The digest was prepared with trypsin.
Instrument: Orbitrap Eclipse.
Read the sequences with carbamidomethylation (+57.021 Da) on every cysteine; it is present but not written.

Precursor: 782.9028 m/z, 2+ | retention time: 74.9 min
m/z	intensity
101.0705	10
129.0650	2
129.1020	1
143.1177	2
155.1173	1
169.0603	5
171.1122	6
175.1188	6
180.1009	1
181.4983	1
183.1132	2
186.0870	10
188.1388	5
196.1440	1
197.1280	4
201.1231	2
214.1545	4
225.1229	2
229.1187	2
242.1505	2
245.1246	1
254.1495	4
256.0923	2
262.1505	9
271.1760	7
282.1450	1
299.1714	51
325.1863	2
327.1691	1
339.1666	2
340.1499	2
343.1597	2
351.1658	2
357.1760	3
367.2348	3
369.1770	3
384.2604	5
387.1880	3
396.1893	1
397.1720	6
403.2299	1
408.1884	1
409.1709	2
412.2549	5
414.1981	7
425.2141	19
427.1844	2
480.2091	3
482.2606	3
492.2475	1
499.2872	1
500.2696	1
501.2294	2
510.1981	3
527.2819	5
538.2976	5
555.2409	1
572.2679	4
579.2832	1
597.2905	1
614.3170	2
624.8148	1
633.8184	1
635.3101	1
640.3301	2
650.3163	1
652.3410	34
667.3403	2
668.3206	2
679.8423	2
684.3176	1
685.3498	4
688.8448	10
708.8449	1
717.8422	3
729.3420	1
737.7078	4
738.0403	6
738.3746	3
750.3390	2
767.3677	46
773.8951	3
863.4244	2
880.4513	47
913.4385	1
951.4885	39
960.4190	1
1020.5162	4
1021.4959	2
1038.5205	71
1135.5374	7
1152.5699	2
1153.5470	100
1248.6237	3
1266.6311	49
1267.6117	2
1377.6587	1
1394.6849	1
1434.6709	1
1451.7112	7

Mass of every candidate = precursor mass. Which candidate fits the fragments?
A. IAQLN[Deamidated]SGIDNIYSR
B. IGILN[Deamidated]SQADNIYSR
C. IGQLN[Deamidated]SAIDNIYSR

C = IGQLN[Deamidated]SAIDNIYSR. Matched b and y ions by option: 9 for A, 9 for B and 20 for C.

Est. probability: 99%
Assignments:
m/z 1153.5470: y(10)
m/z 1038.5205: y(9)
m/z 299.1714: b(3)
m/z 1266.6311: y(11)
m/z 880.4513: y(7)
m/z 767.3677: y(6)
m/z 951.4885: y(8)
m/z 652.3410: y(5)
m/z 425.2141: y(3)
m/z 688.8448: y(12)-H2O 2+
m/z 186.0870: int(GQ)
m/z 101.0705: imm. Q
m/z 262.1505: y(2)
m/z 1451.7112: y(13)
m/z 414.1981: int(GQLN[Deamidated])
m/z 1135.5374: y(10)-H2O
m/z 271.1760: a(3)
m/z 171.1122: b(2)
m/z 175.1188: y(1)
m/z 384.2604: a(4)
m/z 538.2976: y(4)
m/z 527.2819: b(5)
m/z 412.2549: b(4)
m/z 685.3498: b(7)
m/z 1020.5162: y(9)-H2O
m/z 214.1545: int(QL-CO)
m/z 717.8422: y(13)-NH3 2+
m/z 357.1760: int(QLN[Deamidated])
m/z 387.1880: int(LN[Deamidated]SA)
m/z 1248.6237: y(11)-H2O
m/z 773.8951: p-H2O 2+
m/z 750.3390: y(6)-NH3
m/z 242.1505: int(QL)
m/z 863.4244: y(7)-NH3
m/z 668.3206: b(7)-NH3
m/z 614.3170: b(6)
m/z 143.1177: a(2)
m/z 229.1187: int(LN[Deamidated])
m/z 201.1231: int(LN[Deamidated]-CO)
m/z 667.3403: b(7)-H2O
m/z 343.1597: int(IDN)
m/z 1021.4959: y(9)-NH3
m/z 408.1884: y(3)-NH3
m/z 1394.6849: y(12)
m/z 1377.6587: y(12)-NH3
m/z 635.3101: y(5)-NH3
m/z 597.2905: b(6)-NH3
m/z 624.8148: y(11)-H2O 2+
m/z 282.1450: b(3)-NH3
m/z 499.2872: a(5)
m/z 633.8184: y(11) 2+
m/z 245.1246: y(2)-NH3